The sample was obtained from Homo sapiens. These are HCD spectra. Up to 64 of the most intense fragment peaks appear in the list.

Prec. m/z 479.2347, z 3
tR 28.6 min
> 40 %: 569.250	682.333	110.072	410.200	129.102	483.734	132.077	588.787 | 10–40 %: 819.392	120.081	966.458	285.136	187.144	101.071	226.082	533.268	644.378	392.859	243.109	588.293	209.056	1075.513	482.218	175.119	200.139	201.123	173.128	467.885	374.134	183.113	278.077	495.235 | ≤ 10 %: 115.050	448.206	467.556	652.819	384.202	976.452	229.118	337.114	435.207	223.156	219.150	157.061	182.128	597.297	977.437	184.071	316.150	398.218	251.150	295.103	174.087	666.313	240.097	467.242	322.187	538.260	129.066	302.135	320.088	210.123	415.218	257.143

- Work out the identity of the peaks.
  y1 (175.119), y2 (322.187), y3 (482.218), y4 (569.250), y5 (682.333), y6 (819.392), y6^2 (410.200), y7 (966.458), y7^2 (483.734), y8^2 (533.268), y9^2 (597.297), b2 (243.109), y9-H2O^2 (588.293), y9-NH3^2 (588.787), y10-NH3^2 (652.819), b2-NH3 (226.082), internal IS-CO (173.128), internal IS-H2O (183.113), internal IS (201.123), internal HI-CO (223.156), internal HI (251.150), internal FH (285.136), internal VFH (384.202), internal FHI (398.218), imm Q (101.071), imm H (110.072), imm F (120.081)

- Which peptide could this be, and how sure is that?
  NQQVFHISC[Carbamidomethyl]FR
Match probability: 99%

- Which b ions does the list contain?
  b2.

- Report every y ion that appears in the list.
  y1, y2, y3, y4, y5, y6, y7, y8 and y9.

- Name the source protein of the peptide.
  LIM domain and actin-binding protein 1 (LIMA1, Q9UHB6), residues 406 to 416.